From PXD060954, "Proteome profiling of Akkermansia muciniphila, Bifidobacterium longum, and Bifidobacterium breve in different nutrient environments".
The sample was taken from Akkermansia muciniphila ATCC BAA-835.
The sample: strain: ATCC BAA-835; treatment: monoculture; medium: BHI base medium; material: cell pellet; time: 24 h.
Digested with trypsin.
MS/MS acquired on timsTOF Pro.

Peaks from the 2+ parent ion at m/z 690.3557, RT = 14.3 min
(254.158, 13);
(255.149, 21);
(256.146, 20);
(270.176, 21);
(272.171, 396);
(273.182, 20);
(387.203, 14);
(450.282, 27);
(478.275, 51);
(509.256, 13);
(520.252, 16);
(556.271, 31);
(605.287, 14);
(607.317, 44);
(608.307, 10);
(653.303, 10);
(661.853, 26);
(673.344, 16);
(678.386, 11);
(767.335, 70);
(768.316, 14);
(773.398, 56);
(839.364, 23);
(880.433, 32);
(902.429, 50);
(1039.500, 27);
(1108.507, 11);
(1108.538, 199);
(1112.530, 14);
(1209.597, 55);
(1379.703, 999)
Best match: GLVAHEC(cam)ILDPR
Certainty: very strong, 99%
Elemental formula: C59H98N18O18S
Precursor error: -4.3 ppm
Share of listed intensity explained: 87%
Bond coverage: 9 of 11
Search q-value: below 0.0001
Residues the ladder does not order: C7-I8, P11-R12
Labelled peaks:
255.149 y_2-NH3
270.176 b_3
272.171 y_2
387.203 y_3
450.282 a_5
478.275 b_5
520.252 y_8(2+)
607.317 b_6
661.853 y_11(2+)
773.398 y_6
880.433 b_8
902.429 y_7
1039.500 y_8
1108.538 b_10
1209.597 y_10
1379.703 precursor